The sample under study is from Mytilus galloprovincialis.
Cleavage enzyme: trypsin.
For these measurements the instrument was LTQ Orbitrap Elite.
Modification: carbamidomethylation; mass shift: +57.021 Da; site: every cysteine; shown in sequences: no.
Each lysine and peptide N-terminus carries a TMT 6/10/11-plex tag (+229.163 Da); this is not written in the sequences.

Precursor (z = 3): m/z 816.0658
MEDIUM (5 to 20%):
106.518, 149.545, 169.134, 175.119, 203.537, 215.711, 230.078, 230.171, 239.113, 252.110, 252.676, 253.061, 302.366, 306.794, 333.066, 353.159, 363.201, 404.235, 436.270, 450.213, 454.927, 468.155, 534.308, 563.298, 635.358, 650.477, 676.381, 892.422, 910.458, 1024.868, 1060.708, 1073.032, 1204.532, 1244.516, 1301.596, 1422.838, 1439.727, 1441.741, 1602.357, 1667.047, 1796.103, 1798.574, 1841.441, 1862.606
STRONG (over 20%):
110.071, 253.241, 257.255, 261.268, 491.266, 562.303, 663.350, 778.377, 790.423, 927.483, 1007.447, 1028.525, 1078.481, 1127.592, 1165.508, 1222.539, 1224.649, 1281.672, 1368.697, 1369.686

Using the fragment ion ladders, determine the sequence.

The precursor is at m/z 816.0658, its charge is 3+, and its neutral mass is 2445.176 Da.

y series | from C-terminus | start H2O + H+ (19.018):
y1 175.119: +156.101 = R
y 450.213: +275.094 = possibly M(+15.99) + Q (order not shown)
y 563.298: +113.085 = L/I
y 676.381: +113.083 = L/I
y 790.423: +114.042 = N
y 927.483: +137.060 = H
y 1028.525: +101.042 = T
y 1127.592: +99.067 = V
y 1224.649: +97.057 = P
y 1281.672: +57.023 = G
y 1368.697: +87.025 = S
y 1439.727: +71.030 = A
MH+ exceeds the last y ion by 1006.46, corresponding to a gap, left open

b series from the N-terminal end, starting value H+ (1.007):
b2 404.235: +403.228 = a gap consistent with S + S, after taking off the terminal +229.16
b3 491.266: +87.031 = S
b4 562.303: +71.037 = A
b5 663.350: +101.047 = T
b6 778.377: +115.027 = D
b7 892.422: +114.045 = N
b8 1007.447: +115.025 = D
b9 1078.481: +71.034 = A
b10 1165.508: +87.027 = S
b11 1222.539: +57.031 = G

Sequence with mass gaps: <403.228>SATDNDASGPVTHNLL<275.094>R. L stands for leucine or isoleucine, which have the same mass.

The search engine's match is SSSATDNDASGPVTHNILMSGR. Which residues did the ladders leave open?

- [TMT6plex]-SS: calculated 403.227, observed 403.228
- MSG: calculated 275.094, observed 275.094
Total: 2445.176 Da calculated, 2445.176 Da from the precursor.

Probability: 0.99
Peak labels: 110.071 = immonium H, 175.119 = y1, 230.078 = int(DN), 230.171 = cleaved tag, 239.113 = int(TH), 252.110 = int(HN), 353.159 = int(THN), 404.235 = b2, 450.213 = y4, 491.266 = b3, 534.308 = a4, 562.303 = b4, 563.298 = y5, 635.358 = a5, 663.350 = b5, 676.381 = y6, 778.377 = b6, 790.423 = y7, 892.422 = b7, 910.458 = y8-17, 927.483 = y8, 1007.447 = b8, 1028.525 = y9, 1078.481 = b9, 1127.592 = y10, 1165.508 = b10, 1204.532 = b11-18, 1222.539 = b11, 1224.649 = y11, 1281.672 = y12, 1368.697 = y13, 1439.727 = y14